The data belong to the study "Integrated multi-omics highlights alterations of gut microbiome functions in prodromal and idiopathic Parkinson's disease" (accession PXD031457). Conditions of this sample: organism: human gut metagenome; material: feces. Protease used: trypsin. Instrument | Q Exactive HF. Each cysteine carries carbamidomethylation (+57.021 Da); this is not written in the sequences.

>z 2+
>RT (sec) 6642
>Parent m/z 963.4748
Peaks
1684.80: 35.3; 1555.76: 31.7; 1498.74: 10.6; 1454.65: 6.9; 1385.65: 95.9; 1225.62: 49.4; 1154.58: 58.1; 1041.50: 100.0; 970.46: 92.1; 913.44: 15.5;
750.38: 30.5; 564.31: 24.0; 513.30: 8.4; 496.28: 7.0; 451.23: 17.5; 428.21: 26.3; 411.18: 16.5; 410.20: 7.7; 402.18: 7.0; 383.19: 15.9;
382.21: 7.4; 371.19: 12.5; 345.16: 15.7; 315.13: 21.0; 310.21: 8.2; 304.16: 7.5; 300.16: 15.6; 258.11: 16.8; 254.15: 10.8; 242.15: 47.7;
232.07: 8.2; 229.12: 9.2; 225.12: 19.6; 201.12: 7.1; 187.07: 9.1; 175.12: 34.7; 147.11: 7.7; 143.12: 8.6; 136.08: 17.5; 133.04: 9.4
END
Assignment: IQEGICALAGYGEIFER (very high)
Modifications: only the fixed ones; Theoretical neutral mass: 1924.9353 Da; Explained intensity: 90%; Cleavages seen: 14 of 16; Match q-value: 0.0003
Fragment annotation:
133.04,Imm-C(cam)
136.08,Imm-Y
175.12,y1
187.07,internal EG
225.12,b2-NH3
232.07,internal CA
242.15,b2
258.11,internal QE
300.16,internal EGI
304.16,y2
315.13,internal QEG
345.16,internal ICA
371.19,b3
402.18,internal GICA
410.20,b4-H2O
411.18,b4-NH3
428.21,b4
451.23,y3
564.31,y4
750.38,y6
913.44,y7
970.46,y8
1041.50,y9
1154.58,y10
1225.62,y11
1385.65,y12
1498.74,y13
1555.76,y14
1684.80,y15